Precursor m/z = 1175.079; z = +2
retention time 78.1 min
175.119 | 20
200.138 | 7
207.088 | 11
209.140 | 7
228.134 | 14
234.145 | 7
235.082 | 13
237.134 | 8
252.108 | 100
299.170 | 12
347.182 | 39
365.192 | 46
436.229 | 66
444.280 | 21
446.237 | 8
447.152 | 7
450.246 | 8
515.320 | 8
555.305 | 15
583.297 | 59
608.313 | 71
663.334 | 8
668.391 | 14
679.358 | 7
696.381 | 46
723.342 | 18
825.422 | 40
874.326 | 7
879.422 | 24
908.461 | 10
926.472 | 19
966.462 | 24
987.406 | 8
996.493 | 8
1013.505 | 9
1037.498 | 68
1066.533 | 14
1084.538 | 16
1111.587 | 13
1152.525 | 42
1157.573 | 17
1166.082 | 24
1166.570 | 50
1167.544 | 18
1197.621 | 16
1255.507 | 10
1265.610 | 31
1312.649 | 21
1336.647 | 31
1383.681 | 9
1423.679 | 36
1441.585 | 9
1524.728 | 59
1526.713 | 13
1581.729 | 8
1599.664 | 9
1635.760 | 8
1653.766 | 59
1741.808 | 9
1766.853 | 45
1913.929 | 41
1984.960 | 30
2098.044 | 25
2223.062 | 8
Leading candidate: HNLAFLETSALDASGVDSAFQR [0.99]
Formula: C102H157N29O35
Bond coverage: 17 of 21
From protein: Rab11A, RAB family GTPase (Rab11A, D8LQC1)
Protein positions: 146-167
Species: Ectocarpus siliculosus
Precursor neutral mass: 2348.143 Da
Stretches of unproven order: H1-N2, G15-V16, S18-A19, F20-Q21
Fragment ions: 175.12 [y1], 450.25 [y3], 608.31 [y5], 723.34 [y6], 879.42 [y8], 966.46 [y9], 1037.50 [y10], 1152.53 [y11], 1265.61 [y12], 1336.65 [y13], 1423.68 [y14], 1524.73 [y15], 1653.77 [y16], 1766.85 [y17], 1913.93 [y18], 1984.96 [y19], 2098.04 [y20], 252.11 [b2], 365.19 [b3], 436.23 [b4], 583.30 [b5], 696.38 [b6], 825.42 [b7], 926.47 [b8], 1013.51 [b9], 1084.54 [b10], 1197.62 [b11], 1312.65 [b12], 1383.68 [b13], 1635.76 [y16-H2O], 235.08 [b2-NH3], 347.18 [b3-H2O], 679.36 [b6-NH3], 908.46 [b8-H2O], 1066.53 [b10-H2O], 555.31 [a5], 668.39 [a6], 1166.57 [precursor-NH3^2+], 200.14 [int. NL-CO], 228.13 [int. NL], 299.17 [int. NLA], 446.24 [int. NLAF]

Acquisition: In terms of species, the sample is from Ectocarpus siliculosus. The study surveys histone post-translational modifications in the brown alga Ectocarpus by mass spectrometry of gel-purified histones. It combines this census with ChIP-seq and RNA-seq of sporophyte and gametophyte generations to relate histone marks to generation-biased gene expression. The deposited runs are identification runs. Experimental condition: strain: Ec32; material: histones from isolated nuclei; extract: acid-extracted histones, SDS-PAGE gel band, protease digest. Digested with trypsin. Mass spectrometer: Q Exactive HF-X. Fragmentation method: HCD.